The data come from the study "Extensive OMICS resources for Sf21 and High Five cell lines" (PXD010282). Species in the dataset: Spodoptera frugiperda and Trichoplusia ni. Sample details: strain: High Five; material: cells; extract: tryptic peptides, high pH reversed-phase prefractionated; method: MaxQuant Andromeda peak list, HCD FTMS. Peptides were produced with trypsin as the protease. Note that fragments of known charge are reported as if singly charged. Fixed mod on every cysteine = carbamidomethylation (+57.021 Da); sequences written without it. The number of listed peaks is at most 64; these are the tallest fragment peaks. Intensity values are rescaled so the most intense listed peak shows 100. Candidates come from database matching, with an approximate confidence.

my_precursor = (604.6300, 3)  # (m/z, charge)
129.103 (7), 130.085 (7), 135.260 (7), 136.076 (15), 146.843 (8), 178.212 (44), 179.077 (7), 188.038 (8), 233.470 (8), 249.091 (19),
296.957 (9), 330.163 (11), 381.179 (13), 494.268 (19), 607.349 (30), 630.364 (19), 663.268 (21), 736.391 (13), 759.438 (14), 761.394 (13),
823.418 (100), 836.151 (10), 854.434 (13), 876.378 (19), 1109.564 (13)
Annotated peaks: y1-H2O 129.103 | y1-NH3 130.085 | b2 249.091 | y3 381.179 | y4 494.268 | y5 607.349 | b6 663.268 | y6 736.391 | y7 823.418 | b8 876.378
Matches:
1) M[Oxidation]TLADDVNLSELIM[Oxidation]SK, probability 99%
Modified residues: oxidation on M1 and oxidation on M14
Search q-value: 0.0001
Neutral mass: 1810.868 Da